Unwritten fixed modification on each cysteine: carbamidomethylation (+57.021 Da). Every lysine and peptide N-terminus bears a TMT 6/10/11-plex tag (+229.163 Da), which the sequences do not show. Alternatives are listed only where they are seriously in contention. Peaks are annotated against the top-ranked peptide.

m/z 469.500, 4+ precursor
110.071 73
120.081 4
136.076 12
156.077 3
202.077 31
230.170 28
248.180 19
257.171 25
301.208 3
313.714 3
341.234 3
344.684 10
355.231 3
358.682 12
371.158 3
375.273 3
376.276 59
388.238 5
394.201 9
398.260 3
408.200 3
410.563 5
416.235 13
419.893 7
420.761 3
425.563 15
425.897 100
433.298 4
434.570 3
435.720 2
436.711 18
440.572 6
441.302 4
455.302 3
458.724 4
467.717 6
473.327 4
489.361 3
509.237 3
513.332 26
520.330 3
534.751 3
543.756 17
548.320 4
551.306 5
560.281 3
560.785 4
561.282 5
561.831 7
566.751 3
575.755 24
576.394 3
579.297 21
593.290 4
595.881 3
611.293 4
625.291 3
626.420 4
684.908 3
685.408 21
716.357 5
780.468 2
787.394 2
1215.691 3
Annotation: 376.28 [y1 +K] | 513.33 [y2 +H] | 257.17 [y2^2] | 626.42 [y3 +I] | 313.71 [y3^2] | 420.76 [y5^2 +DV] | 416.24 [b2 +GE] | 579.30 [b3 +Y] | 716.36 [b4 +H] | 358.68 [b4^2] | 787.39 [b5 +A] | 394.20 [b5^2] | 467.72 [b6^2 +M[+15.9949]] | 575.76 [b8^2 +TD] | 625.29 [b9^2 +V] | 561.28 [b3-H2O] | 509.24 [b7-H2O^2] | 566.75 [b8-H2O^2] | 388.24 [a2] | 551.31 [a3] | 110.07 [Imm-H] | 136.08 [Imm-Y] | 230.17 [tag ion]
Leading candidate: GEYHAM[+15.9949]TDVIHK
Probability: 98%
Formula: C77[13C]8H133N19[15N]2O24S
Calculated mass: 1873.9762 Da
Explained intensity: 50%
Bonds covered: 10 of 11
Residues whose order the peaks leave open: G1-E2

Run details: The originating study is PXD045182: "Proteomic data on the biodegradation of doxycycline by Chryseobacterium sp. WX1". In terms of species, the sample is from Chryseobacterium sp. P567. Sample details: strain: WX1; material: cells; time: 24 h; medium: doxycycline degradation medium. Proteolytic enzyme: trypsin. The measurements used Orbitrap Exploris 480 as the mass spectrometer and HCD for fragmentation.